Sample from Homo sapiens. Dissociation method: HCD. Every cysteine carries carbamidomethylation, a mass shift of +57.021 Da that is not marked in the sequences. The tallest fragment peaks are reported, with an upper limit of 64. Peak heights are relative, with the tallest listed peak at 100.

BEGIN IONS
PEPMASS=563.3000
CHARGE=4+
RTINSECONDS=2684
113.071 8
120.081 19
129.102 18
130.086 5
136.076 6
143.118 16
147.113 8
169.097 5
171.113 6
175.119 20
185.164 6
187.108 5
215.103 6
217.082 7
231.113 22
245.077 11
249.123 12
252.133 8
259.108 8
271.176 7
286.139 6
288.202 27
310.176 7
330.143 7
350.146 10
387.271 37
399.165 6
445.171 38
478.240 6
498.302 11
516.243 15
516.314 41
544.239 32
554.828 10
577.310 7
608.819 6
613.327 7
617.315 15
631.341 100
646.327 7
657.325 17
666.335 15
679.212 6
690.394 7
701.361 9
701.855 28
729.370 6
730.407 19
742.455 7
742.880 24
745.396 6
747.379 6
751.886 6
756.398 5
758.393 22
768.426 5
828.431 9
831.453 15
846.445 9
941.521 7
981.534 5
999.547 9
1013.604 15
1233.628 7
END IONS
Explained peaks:
- y1, 175.119
- y2, 288.202
- y3, 387.271
- y4, 516.314
- y5, 631.341
- y6, 730.407
- y7, 831.453
- b9, 999.547
- y2-17, 271.176
- y4-18, 498.302
- y5-18, 613.327
- b2-18, 259.108
- b3-18, 330.143
- b4-18, 445.171
- b5-18, 544.239
- b6-18, 657.325
- b7-18, 756.398
- b9-18, 981.534
- b11-18, 1233.628
- b11-18^2+, 617.315
- b12-17^2+, 666.335
- b13-18^2+, 701.361
- b13-17^2+, 701.855
- b14-18^2+, 751.886
- a2, 249.123
- internal-PA, 169.097
- internal-DV-28, 187.108
- internal-DV, 215.103
- internal-DE-28, 217.082
- internal-DE, 245.077
- internal-ADV, 286.139
- internal-PHD, 350.146
- internal-KPHD, 478.240
- imm(F), 120.081
Rank 1: EFADVIVKPHDPATVDEVLR
Confidence: 90%
Runners-up: none
PTMs: none; Chemical formula: C101H160N26O32; Calculated mass: 2249.1692 Da; Error: +0.8 ppm; Matched intensity: 66%; Bond coverage: 8 of 19; From protein: Cornulin (CRNN, Q9UBG3); Location: 40-59; Observed mass: 2249.171 Da; Residues the ladder does not order: E1-P9, H10-A13